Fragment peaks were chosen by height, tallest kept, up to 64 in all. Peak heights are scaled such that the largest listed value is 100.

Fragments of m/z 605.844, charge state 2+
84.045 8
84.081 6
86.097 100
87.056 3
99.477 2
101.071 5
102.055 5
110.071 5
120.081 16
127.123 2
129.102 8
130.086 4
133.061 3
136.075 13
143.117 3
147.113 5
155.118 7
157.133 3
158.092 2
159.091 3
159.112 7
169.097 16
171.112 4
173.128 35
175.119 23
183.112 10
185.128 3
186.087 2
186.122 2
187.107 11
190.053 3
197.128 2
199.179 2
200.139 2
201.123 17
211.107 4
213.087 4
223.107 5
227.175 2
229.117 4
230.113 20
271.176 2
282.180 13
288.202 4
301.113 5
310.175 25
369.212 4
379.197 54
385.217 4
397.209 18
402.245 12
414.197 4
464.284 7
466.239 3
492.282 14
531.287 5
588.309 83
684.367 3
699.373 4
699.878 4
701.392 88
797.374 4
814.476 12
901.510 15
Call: [-17.0265]-QVVSILGENIR (secure, 99%)
Modified residues: cyclisation to pyroglutamate on the N-terminus; Formula: C53H91N15O17; Matched intensity: 81%; Bonds covered: 9 of 10; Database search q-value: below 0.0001; Source protein: Elongation factor Ts, chloroplastic (tsf, Q9TK50); Residues: 179-189; Organism: Phaeodactylum tricornutum; Precursor neutral mass: 1209.673 Da; Residues the ladder does not order: Q1-V2
Fragment assignments: 84.045 is a(1), 86.097 is imm. L/I, 87.056 is imm. N, 101.071 is imm. Q, 102.055 is imm. E, 143.117 is internal LG-CO, 158.092 is y(1)-NH3, 159.112 is internal VS-CO, 169.097 is internal VS-H2O, 171.112 is internal LG, 173.128 is internal SI-CO, 175.119 is y(1), 183.112 is a(2), 187.107 is internal VS, 199.179 is internal IL-CO, 201.123 is internal SI, 211.107 is b(2), 227.175 is internal IL, 271.176 is y(2)-NH3, 282.180 is a(3), 288.202 is y(2), 301.113 is internal GEN, 310.175 is b(3), 369.212 is a(4), 379.197 is b(4)-H2O, 385.217 is y(3)-NH3, 397.209 is b(4), 402.245 is y(3), 414.197 is internal LGEN, 492.282 is b(5)-H2O, 531.287 is y(4), 588.309 is y(5), 684.367 is y(6)-NH3, 701.392 is y(6), 814.476 is y(7), 901.510 is y(8)

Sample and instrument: This one is from Phaeodactylum tricornutum. Sample details: material: cells. The proteins underwent trypsin digestion. MS used: Q Exactive Plus.